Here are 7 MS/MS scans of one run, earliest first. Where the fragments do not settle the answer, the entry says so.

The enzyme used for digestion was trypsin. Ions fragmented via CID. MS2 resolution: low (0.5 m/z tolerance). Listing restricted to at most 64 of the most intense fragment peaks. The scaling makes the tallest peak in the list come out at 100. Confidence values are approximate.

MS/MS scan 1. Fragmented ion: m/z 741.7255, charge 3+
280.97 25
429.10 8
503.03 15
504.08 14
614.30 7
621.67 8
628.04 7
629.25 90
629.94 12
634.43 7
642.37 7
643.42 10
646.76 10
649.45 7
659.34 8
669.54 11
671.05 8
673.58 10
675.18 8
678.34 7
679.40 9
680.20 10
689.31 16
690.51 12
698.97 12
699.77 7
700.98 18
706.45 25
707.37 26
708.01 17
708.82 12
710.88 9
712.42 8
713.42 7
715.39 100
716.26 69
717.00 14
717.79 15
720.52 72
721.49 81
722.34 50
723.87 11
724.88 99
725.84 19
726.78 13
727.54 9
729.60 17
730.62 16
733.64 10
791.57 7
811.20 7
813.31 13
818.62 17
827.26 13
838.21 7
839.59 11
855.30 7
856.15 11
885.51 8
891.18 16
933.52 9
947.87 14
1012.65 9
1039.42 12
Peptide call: LSEIAE[+57.0215]LKDQLVAGEHSQAK
Match confidence: 0.10
Other contenders: LSEIAELKD[+57.0215]QLVAGEHSQAK 0.10; LSEIAELK[+57.0215]DQLVAGEHSQAK 0.10; anything else 0.70
Fragment ions, taking the likeliest candidate:
649.45,b11++
675.18,y18+++
698.97,b12++
813.31,b7
818.62,b15-H2O++
827.26,y8
855.30,y15++
891.18,y16++
947.87,y17++

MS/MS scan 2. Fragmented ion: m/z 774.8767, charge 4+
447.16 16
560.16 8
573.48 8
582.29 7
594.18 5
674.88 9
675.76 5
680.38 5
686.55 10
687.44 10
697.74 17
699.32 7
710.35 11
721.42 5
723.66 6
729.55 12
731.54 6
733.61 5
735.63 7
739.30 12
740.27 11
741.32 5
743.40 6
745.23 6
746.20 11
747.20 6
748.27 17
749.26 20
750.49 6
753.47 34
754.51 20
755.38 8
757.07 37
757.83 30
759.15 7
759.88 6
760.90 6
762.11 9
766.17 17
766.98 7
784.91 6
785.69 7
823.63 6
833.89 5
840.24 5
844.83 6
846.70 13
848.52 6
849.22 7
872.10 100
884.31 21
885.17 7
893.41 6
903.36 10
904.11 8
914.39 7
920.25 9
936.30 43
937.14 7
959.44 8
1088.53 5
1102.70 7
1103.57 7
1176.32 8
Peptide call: [+57.0215]-NWIQYKEGFGHLSPTGTTEFWLGNEK
Match confidence: 0.25
Other contenders: anything else 0.75
Fragment ions:
447.16,y4
560.16,y5
745.23,b5-NH3
746.20,y6
747.20,y6 13C
762.11,b5
766.17,b12++
840.24,y15++
884.31,b22+++
893.41,y7
903.36,b23+++

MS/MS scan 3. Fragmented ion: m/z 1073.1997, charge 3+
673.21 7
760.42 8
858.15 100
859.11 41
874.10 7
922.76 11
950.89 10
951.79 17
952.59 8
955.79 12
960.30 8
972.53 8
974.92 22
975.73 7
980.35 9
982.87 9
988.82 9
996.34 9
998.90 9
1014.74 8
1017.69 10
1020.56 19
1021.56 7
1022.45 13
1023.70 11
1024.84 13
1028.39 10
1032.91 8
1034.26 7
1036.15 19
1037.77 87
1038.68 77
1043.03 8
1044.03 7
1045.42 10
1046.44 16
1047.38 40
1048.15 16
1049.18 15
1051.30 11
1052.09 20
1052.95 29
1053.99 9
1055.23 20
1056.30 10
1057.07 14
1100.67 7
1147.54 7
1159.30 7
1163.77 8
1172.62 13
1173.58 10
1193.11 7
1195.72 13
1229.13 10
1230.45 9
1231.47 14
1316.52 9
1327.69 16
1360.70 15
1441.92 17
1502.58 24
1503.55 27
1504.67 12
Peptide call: ANQAIQMAC[+57.0215]QSLGEPGC[+57.0215]TQAQVLSAATIVAK via the M+1 peak
Match confidence: 0.85
Other contenders: anything else 0.15
Modified residues: carbamidomethylation on C9 and carbamidomethylation on C17; Share of listed intensity explained: 25%; Backbone bonds with an ion: 9 of 30; Order not shown by the fragments: A1-Q10, S11-L12, P15-A20, A25-K31
Fragment ions:
673.21,y7
760.42,y8
858.15,y17++
922.76,y18++
972.53,y10
1051.30,y21++
1100.67,y11
1163.77,b22-H2O++
1172.62,b22++
1229.13,b23++
1316.52,b12
1441.92,b28-H2O++
1502.58,b14
1503.55,b14 13C

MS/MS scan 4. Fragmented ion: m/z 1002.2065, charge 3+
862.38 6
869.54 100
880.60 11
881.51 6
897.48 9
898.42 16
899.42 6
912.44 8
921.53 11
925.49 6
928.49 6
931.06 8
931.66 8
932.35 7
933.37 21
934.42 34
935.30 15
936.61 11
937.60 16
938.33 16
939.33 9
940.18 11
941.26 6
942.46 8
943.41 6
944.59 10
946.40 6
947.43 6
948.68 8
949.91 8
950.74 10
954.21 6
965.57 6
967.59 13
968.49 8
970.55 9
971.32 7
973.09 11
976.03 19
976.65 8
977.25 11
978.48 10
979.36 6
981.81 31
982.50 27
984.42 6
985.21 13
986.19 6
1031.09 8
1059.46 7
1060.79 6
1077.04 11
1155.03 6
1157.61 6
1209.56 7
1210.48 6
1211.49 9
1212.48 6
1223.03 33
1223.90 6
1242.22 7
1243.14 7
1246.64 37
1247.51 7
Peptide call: unknown

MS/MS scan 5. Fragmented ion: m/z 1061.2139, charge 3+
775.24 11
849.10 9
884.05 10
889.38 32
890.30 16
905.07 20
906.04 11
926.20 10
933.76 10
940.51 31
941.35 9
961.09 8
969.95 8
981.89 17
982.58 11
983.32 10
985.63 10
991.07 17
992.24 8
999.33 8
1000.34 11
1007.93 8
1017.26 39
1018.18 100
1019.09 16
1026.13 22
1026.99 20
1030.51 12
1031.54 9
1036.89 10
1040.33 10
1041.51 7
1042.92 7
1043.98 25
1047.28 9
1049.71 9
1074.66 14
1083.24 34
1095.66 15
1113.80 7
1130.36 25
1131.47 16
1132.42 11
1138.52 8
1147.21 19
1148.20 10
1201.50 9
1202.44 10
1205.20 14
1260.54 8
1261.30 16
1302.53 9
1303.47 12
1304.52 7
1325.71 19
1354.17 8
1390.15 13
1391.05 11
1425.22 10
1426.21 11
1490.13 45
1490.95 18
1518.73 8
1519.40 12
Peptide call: IQLLEEELDRAQEQLATALQNLEEAE[+57.0215]K
Match confidence: 0.20
Other contenders: IQLLEEELDRAQEQLATALQNLE[+57.0215]EAEK 0.10; IQLLEEELDRAQEQLATALQNLEE[+57.0215]AEK 0.05; anything else 0.65
Fragment ions, taking the likeliest candidate:
775.24,y6
889.38,y7
890.30,y7 13C
905.07,b15++
940.51,b16++
991.07,b17++
999.33,y8-H2O
1017.26,y8
1083.24,b19++ or b9
1130.36,y9
1131.47,y9 13C
1147.21,b20++
1201.50,y10
1260.54,b22++
1302.53,y11
1425.22,b25++

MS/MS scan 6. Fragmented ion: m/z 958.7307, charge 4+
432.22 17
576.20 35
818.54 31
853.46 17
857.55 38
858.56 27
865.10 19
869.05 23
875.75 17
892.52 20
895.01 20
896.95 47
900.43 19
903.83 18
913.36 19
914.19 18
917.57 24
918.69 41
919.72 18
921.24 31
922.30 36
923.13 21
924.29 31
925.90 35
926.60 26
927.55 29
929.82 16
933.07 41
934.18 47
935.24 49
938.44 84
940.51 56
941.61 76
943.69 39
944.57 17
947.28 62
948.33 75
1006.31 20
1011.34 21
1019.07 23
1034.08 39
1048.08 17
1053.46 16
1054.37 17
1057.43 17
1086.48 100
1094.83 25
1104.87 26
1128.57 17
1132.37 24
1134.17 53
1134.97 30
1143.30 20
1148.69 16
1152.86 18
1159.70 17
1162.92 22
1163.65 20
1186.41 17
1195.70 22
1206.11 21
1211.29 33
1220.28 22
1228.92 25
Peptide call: HFEIDAHIFEPQGISMLDAEASFITNDLLGSALTK via the M+1 peak
Match confidence: 0.70
Other contenders: anything else 0.30
Fragment ions:
432.22,y4
576.20,y6
917.57,y9
1220.28,b22++

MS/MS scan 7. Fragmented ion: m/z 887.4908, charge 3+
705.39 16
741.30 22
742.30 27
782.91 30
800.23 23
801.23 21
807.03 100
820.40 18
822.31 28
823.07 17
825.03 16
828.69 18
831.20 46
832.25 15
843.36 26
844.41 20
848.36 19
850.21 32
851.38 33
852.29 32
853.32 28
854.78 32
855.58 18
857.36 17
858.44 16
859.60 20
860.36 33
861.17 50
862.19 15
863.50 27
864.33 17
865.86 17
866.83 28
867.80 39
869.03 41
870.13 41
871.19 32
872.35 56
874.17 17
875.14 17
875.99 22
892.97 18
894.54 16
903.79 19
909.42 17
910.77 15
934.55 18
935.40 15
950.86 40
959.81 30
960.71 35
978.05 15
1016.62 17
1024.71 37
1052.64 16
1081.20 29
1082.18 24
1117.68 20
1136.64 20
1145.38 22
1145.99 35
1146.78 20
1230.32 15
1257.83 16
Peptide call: IEKELETVC[+57.0215]NDVLALLDK[+57.0215]FLIK
Match confidence: 0.55
Other contenders: IEKELETVC[+57.0215]NDVLALLD[+57.0215]KFLIK 0.15; anything else 0.30
Fragment ions, taking the likeliest candidate:
705.39,y5
742.30,b6
807.03,y20+++
820.40,y6
843.36,b7
860.36,y14++
909.42,y15++
959.81,y16++
1024.71,y17++
1081.20,y18++
1117.68,y9
1145.99,y19++
1257.83,b21++